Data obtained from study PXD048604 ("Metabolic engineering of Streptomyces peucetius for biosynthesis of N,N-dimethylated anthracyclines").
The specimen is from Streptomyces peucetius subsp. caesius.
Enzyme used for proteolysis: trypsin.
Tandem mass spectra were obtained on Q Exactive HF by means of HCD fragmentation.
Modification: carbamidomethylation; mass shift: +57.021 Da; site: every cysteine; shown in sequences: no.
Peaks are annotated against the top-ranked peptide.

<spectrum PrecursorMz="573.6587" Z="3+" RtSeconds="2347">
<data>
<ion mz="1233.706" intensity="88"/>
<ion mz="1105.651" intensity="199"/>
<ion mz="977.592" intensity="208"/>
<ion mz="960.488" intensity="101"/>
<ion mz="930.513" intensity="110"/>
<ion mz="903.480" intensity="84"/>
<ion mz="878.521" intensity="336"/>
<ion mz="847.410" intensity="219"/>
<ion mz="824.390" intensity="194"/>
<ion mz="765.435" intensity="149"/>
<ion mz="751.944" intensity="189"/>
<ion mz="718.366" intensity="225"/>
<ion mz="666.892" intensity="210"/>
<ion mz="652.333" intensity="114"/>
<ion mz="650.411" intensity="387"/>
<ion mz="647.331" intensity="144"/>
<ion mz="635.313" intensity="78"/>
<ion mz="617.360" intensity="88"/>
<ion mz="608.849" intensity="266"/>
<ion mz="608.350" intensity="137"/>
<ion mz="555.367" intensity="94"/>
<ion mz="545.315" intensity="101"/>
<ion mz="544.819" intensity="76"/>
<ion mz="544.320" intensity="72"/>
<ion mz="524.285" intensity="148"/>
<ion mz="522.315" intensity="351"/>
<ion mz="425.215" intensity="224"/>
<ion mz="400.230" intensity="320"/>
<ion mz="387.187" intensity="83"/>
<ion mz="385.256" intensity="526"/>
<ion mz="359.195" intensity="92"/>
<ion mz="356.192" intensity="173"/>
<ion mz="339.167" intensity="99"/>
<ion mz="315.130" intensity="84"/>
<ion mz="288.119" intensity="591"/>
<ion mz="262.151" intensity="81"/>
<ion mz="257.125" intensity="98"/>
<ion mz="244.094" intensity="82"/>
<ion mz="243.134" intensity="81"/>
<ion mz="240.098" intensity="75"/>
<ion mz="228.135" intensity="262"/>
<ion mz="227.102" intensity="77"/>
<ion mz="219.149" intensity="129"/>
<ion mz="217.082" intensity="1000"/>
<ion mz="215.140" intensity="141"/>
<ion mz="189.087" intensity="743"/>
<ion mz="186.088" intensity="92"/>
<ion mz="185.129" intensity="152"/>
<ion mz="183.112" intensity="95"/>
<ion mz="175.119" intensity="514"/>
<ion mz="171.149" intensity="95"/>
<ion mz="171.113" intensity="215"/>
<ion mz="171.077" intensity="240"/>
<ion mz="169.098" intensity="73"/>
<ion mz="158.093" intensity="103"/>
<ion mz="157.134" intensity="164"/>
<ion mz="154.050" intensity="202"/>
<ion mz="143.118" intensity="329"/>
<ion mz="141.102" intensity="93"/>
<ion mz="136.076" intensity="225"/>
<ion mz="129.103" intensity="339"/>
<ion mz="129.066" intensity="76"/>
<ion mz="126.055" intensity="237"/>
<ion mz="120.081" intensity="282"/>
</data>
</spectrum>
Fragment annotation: internal-AV-CO (143.118) | y1-NH3 (158.093) | internal-AV (171.113) | y1 (175.119) | a2 (189.087) | b2 (217.082) | internal-VQ (228.135) | internal-QQ (257.125) | b3 (288.119) | internal-VQQ (356.192) | a4 (359.195) | y3 (385.256) | b4 (387.187) | y4 (522.315) | y9-H2O++ (544.320) | y9-NH3++ (544.819) | y10-H2O++ (608.350) | y10-NH3++ (608.849) | y10++ (617.360) | y5 (650.411) | y11++ (666.892) | y13++ (751.944) | y6 (765.435) | y7 (878.521) | y8 (977.592) | y9 (1105.651) | y10 (1233.706)
Assignment: SEAVVQQVLDKHPIR
Probability correct: 99%
Alternative assignments: none in contention
Mods: none | Calculated mass: 1717.9475 Da | Mass error: +3.9 ppm | Share of listed intensity explained: 58% | Cleavages seen: 12 of 14 | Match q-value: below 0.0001 | Protein match: 3-hydroxybutyryl-CoA dehydrogenase (OGH68_06625, A0ABY6I5A2) | Protein's organism: Streptomyces peucetius | Measured neutral mass: 1717.954 Da | Residues the ladder does not order: S1-E2, P13-I14
Likely also present: ALIEAGMNVAR (2+), giving b2 (185.129) | y6 (647.331) | y7 (718.366) | y8 (847.410) | y9 (960.488)